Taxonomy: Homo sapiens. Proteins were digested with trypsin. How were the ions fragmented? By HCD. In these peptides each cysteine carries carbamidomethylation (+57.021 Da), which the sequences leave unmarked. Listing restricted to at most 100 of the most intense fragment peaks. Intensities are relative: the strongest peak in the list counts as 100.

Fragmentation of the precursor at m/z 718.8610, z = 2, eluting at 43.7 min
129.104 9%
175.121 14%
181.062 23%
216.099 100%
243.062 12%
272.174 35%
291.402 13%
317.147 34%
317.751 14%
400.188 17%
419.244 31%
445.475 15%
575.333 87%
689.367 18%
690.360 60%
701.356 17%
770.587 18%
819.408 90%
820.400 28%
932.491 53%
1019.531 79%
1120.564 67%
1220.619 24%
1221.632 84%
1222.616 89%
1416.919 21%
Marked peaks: y1 +R 175.121, y2 +P 272.174, y3 +F 419.244, y5 +GV 575.333, y6 +N[Deamidated] 690.360, y7 +E 819.408, y8 +L 932.491, y9 +S 1019.531, y10 +T 1120.564, y11 +T 1221.632, b2 +SQ 216.099, b3 +T 317.147, b4-H2O 400.188
Ranking: {"SQTTSLEN[Deamidated]GVFPR": "confident, 99%"}
Modifications: deamidation on N8
Elemental formula: C61H97N17O23
Explained intensity: 71%
Organism: Homo sapiens
Observed mass: 1435.707 Da